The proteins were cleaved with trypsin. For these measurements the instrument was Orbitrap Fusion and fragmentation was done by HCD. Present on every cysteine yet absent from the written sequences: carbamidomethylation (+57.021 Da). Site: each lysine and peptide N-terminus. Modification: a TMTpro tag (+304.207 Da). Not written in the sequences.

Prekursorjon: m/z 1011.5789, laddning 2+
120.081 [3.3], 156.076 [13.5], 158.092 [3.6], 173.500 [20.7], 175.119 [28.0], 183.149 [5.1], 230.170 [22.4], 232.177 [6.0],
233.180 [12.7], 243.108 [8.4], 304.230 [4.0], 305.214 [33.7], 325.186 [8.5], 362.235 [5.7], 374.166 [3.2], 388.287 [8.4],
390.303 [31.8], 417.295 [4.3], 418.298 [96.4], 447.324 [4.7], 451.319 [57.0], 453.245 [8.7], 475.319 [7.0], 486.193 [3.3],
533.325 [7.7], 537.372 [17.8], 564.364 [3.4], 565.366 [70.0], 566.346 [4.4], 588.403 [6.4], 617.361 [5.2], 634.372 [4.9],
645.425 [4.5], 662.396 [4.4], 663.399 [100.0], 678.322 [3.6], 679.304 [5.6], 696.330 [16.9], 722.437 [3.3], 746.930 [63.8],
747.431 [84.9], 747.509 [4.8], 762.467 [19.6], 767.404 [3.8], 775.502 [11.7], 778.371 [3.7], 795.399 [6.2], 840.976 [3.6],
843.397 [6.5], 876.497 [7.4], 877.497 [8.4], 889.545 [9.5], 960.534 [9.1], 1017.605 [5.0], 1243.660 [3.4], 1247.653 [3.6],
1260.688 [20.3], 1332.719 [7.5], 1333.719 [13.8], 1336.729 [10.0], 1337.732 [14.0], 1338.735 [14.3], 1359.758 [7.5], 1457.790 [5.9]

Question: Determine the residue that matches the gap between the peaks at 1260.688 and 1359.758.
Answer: Spacing 99.070 -> valine (V), residue mass 99.068.

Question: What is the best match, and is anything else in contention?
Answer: LFPLNQQDVPDK
Match confidence: secure, 99%
Competing matches: -

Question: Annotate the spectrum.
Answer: 451.319 (y1) | 566.346 (y2) | 663.399 (y3) | 762.467 (y4) | 877.497 (y5) | 1247.653 (y8) | 1457.790 (y10) | 418.298 (b1) | 565.366 (b2) | 775.502 (b4) | 889.545 (b5) | 1017.605 (b6) | 1260.688 (b8) | 1359.758 (b9) | 1243.660 (b8-NH3) | 390.303 (a1) | 537.372 (a2) | 747.509 (a4) | 243.108 (int. NQ) | 325.186 (int. PLN) | 453.245 (int. PLNQ) | 486.193 (int. NQQD) | 696.330 (int. PLNQQD) | 120.081 (F immonium) | 305.214 (intact tag)

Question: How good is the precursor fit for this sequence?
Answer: The calculated m/z equals 1011.5794; accordingly, the error equals -0.5 ppm.

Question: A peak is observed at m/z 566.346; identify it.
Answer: The peak at m/z 566.346 is the ion y2, which here means the last 2 residues (DK), charge 1+.

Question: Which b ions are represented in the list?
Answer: b1, b2, b4, b5, b6, b8 and b9.